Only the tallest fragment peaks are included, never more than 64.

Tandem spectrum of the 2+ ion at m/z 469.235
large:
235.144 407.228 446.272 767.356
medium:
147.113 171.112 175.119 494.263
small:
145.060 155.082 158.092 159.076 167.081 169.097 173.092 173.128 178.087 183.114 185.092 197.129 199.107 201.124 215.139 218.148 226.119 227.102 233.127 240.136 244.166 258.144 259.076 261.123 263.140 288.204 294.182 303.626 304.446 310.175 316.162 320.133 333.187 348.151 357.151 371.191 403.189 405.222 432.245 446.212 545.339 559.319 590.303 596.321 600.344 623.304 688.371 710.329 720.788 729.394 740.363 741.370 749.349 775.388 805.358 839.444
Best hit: GLGSESPYK
ID confidence: 99%
Elemental formula: C41H64N10O15; Calculated monoisotopic mass: 936.4553 Da; Share of listed intensity explained: 34%; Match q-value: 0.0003; Taxon: Homo sapiens; Observed mass: 936.455 Da; Residues the ladder does not order: G1-L2
Fragment annotation: y(7) 767.356 | y(3) 407.228 | y(1) 147.113 | b(2) 171.112 | y(4) 494.263 | y(7)-H2O 749.349 | y(5) 623.304 | y(6) 710.329 | y(2) 310.175 | internal LGS 258.144 | internal LGS-H2O 240.136

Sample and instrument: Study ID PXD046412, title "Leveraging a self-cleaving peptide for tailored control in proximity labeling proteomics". Sample source (organism): Homo sapiens. The sample: material: cells; extract: streptavidin pull-down of biotinylated proteins. The protease used was trypsin. Which instrument? Q Exactive HF. Charge deconvolution was applied to those fragments whose charge was readable.